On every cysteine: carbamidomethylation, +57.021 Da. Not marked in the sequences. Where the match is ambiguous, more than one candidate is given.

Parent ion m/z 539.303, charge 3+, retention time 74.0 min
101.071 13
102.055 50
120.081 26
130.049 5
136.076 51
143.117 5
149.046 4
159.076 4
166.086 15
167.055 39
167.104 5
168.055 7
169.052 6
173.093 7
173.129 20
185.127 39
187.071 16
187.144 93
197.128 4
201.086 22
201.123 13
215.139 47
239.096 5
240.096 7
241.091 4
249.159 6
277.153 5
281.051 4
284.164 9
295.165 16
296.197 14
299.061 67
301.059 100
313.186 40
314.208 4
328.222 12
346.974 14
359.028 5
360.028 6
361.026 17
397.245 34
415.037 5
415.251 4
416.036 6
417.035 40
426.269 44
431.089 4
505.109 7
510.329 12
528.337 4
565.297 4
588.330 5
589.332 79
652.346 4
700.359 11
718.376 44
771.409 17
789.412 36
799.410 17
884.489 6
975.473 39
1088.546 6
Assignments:
a2: 187.144
y4: 589.332
imm Y: 136.076
imm E: 102.055
b2: 215.139
y5: 718.376
y3: 426.269
y2: 313.186
y8: 975.473
y1: 185.127
y6: 789.412
b4-H2O: 397.245
internal-EA: 201.086
internal-LS-CO: 173.129
y6-H2O: 771.409
internal-GE: 187.071
internal-LLS-H2O: 296.197
imm Q: 101.071
internal-LS: 201.123
b5-H2O: 510.329
b3: 328.222
y5-H2O: 700.359
internal-EA-CO: 173.093
internal-YI-CO: 249.159
internal-YI: 277.153
b2-H2O: 197.128
internal-LLS: 314.208
b4: 415.251
internal-GE-CO: 159.076
b5: 528.337
Best candidate: TLLSILGEAEYIQR(+10) (0.99)
Modifications: a heavy SILAC label on R14
Molecular formula: C66[13C]6H120N14[15N]4O23
Calculated mass: 1614.8856 Da
Intensity explained: 62%
Cleavages seen: 11 of 13
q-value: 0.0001
Protein: Myb/SANT-like DNA-binding domain-containing protein 7 (MSANTD7, A0A1W2PQ72)
Organism: Homo sapiens
Observed mass: 1614.887 Da

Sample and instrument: Sample from Homo sapiens. Sample details: strain: HEK293T; material: nuclear extract pull-down; extract: mononucleosome pull-down, in-gel digest; bait: H2AK119ub1 mononucleosome and unmodified H2A mononucleosome mixed. Proteolysis was carried out with trypsin. Precursors were fragmented using HCD; instrument: Q Exactive.